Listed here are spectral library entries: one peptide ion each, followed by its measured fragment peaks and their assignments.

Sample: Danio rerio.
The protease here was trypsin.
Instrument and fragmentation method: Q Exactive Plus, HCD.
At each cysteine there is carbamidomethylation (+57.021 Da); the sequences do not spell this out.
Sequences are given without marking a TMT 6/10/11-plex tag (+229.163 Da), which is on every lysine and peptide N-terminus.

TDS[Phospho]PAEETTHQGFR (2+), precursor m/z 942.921
100.326 ... 2
104.768 ... 2
104.824 ... 2
110.071 ... 2 [immonium H]
141.400 ... 2
173.149 ... 2
175.118 ... 8 [y1]
175.156 ... 2
176.159 ... 2
183.055 ... 4
230.169 ... 7 [tag ion]
274.186 ... 8
304.161 ... 2
331.217 ... 5 [b1]
348.243 ... 2
379.207 ... 2 [y3]
446.243 ... 24 [b2]
497.254 ... 1
507.267 ... 3 [y4]
514.262 ... 2
515.265 ... 39 [b3-98]
533.275 ... 3
613.240 ... 2 [b3]
644.323 ... 3 [y5]
745.372 ... 2 [y6]
812.396 ... 1 [b6-98]
846.418 ... 4 [y7]
852.389 ... 2
854.907 ... 1
863.408 ... 1
863.913 ... 4
871.915 ... 8
875.920 ... 2
876.412 ... 3
884.924 ... 14
885.423 ... 17
893.426 ... 9
893.928 ... 100 [prec-98^2]
895.387 ... 2
895.724 ... 1
902.438 ... 2
902.934 ... 30
904.396 ... 3
909.737 ... 1
910.066 ... 5
910.392 ... 3
910.734 ... 4
925.405 ... 2
933.910 ... 7 [prec-18^2]
975.459 ... 5 [y8]
1039.413 ... 1 [b7]
1091.495 ... 2
1104.509 ... 2 [y9]
1229.006 ... 1
1254.586 ... 2 [y11-18]
1272.593 ... 28 [y11]
1324.595 ... 1
1341.615 ... 7 [y12-98]
1359.627 ... 2
1439.596 ... 2 [y12]
1456.636 ... 2 [y13-98]
1612.711 ... 2
1629.723 ... 3
1631.733 ... 3
Confidence: 0.99

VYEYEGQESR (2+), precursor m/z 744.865
101.071 ... 14 [immonium Q]
102.055 ... 25 [immonium E]
110.071 ... 25
112.087 ... 13 [immonium R-17]
115.087 ... 11
116.070 ... 9
136.075 ... 29 [immonium Y]
147.076 ... 10
158.092 ... 17 [y1-17]
173.149 ... 10
175.119 ... 68 [y1]
176.159 ... 11
203.066 ... 12
214.097 ... 18
230.170 ... 100 [tag ion]
241.081 ... 10
245.124 ... 11 [y2-17]
248.180 ... 11
252.076 ... 14
255.144 ... 10
262.150 ... 66 [y2]
272.171 ... 61
301.243 ... 33 [a1]
313.113 ... 7
314.098 ... 16
329.238 ... 42 [b1]
345.196 ... 12
376.275 ... 30
473.327 ... 9
492.300 ... 13 [b2]
505.316 ... 16
508.258 ... 10
576.273 ... 35 [y5]
621.343 ... 27 [b3]
636.316 ... 15
660.344 ... 9
663.327 ... 24
680.407 ... 36
695.100 ... 7
695.317 ... 24
696.331 ... 13
696.899 ... 9
698.344 ... 37
711.628 ... 26
711.961 ... 22
712.296 ... 12
717.968 ... 8
718.279 ... 38
735.853 ... 16 [prec-18^2]
765.360 ... 13
784.407 ... 20 [b4]
868.372 ... 18 [y7]
879.401 ... 21
913.447 ... 26 [b5]
931.867 ... 10
970.468 ... 9 [b6]
997.414 ... 9 [y8]
1098.527 ... 15 [b7]
1160.482 ... 46 [y9]
1227.566 ... 17 [b8]
1259.556 ... 10
1330.584 ... 10
1331.588 ... 40
1333.596 ... 38
Confidence: 0.99

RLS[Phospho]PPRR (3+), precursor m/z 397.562
110.071 ... 5
112.087 ... 12 [immonium R-17]
115.086 ... 5
157.108 ... 2 [y1-18]
158.092 ... 3 [y1-17]
175.118 ... 18 [y1]
193.639 ... 10 [b1^2]
216.806 ... 3
220.164 ... 2
230.169 ... 5 [tag ion]
236.000 ... 5
236.183 ... 5
254.161 ... 5
263.165 ... 8 [y4^2]
268.672 ... 16
284.691 ... 20 [b3-98^2]
293.696 ... 3
299.191 ... 3
310.707 ... 5
312.868 ... 3
331.213 ... 3
336.231 ... 2
337.266 ... 3
338.180 ... 2
344.247 ... 3
344.891 ... 12
345.221 ... 7
348.196 ... 3
349.188 ... 4
350.561 ... 7
350.894 ... 100
353.551 ... 7
358.899 ... 7
359.226 ... 48
363.208 ... 2
364.568 ... 3
364.902 ... 50 [prec-98^3]
368.238 ... 5
369.224 ... 2
370.905 ... 4
376.274 ... 4
379.039 ... 10
379.184 ... 2
381.054 ... 2
386.210 ... 3
391.887 ... 5 [prec-17^3]
399.222 ... 4
399.262 ... 3
411.244 ... 4 [y3-17]
428.271 ... 2 [y3]
433.296 ... 3
438.783 ... 3
439.790 ... 3
447.784 ... 3
451.281 ... 3
459.792 ... 3 [b6-98^2]
460.286 ... 4
465.292 ... 5
468.799 ... 4
508.297 ... 3 [y4-17]
525.323 ... 3 [y4]
551.348 ... 3
568.374 ... 3 [b3-98]
569.359 ... 3
Confidence: 0.98